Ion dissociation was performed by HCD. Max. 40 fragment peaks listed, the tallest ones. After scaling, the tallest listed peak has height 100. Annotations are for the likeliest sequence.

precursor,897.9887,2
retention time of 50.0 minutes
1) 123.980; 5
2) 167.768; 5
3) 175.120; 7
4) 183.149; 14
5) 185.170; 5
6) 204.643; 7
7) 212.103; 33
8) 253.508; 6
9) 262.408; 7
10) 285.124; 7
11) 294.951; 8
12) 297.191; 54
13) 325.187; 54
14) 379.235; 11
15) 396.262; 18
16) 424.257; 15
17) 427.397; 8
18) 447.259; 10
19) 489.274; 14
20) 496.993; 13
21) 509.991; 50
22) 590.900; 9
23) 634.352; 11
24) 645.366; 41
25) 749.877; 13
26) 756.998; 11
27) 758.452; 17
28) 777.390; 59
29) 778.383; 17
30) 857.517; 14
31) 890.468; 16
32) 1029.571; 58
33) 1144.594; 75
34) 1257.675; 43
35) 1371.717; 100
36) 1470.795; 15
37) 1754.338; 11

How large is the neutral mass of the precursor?
1793.963 Da [(m/z − 1.00728) × 2].

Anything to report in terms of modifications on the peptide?
None.

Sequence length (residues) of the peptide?
Peptide length = 18 residues.

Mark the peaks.
175.120 [y1], 212.103 [b3], 297.191 [a4], 325.187 [b4], 396.262 [a5], 424.257 [b5], 489.274 [y4], 634.352 [b7-NH3], 645.366 [y6], 758.452 [y7], 857.517 [y8], 1029.571 [y10], 1144.594 [y11], 1257.675 [y12], 1371.717 [y13], 1470.795 [y14]

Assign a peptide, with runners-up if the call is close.
GGPLVNLDGDVIGVNSLR
Probability: 0.99